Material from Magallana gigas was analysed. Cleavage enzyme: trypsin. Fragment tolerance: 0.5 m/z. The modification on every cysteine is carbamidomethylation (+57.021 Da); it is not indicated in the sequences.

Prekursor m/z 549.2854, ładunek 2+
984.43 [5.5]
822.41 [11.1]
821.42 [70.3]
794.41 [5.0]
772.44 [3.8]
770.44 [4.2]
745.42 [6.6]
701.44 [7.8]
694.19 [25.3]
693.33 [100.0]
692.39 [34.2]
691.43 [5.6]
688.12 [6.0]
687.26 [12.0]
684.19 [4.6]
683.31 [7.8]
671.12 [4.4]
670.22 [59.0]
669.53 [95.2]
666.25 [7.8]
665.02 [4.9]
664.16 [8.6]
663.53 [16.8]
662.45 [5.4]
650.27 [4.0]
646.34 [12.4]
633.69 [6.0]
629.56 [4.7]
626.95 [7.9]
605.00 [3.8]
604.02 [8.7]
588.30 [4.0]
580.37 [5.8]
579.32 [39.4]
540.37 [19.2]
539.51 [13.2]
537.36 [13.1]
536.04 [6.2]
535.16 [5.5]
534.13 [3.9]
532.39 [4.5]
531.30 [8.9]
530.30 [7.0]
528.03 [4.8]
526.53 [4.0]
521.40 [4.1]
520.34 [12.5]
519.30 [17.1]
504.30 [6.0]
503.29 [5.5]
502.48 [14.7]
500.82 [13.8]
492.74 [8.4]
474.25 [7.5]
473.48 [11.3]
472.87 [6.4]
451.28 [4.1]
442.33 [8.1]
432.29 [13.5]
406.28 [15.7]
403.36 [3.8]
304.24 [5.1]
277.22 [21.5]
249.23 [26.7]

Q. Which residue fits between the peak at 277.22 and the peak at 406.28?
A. The gap equals 129.06 and corresponds to glutamate (E), which has a residue mass of 129.04.

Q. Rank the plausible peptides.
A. LYELFQER, firm

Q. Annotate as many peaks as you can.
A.
249.23: a2
277.22: b2
304.24: y2
406.28: b3
432.29: y3
492.74: y7^2
519.30: b4
540.37: p-H2O^2
579.32: y4
580.37: y4 M+1
692.39: y5
794.41: b6
821.42: y6
822.41: y6 M+1
984.43: y7

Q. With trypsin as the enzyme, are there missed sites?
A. Count: 0.

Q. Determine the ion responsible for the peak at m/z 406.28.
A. What appears at m/z 406.28 is b3, namely the first 3 residues (LYE), charge 1+.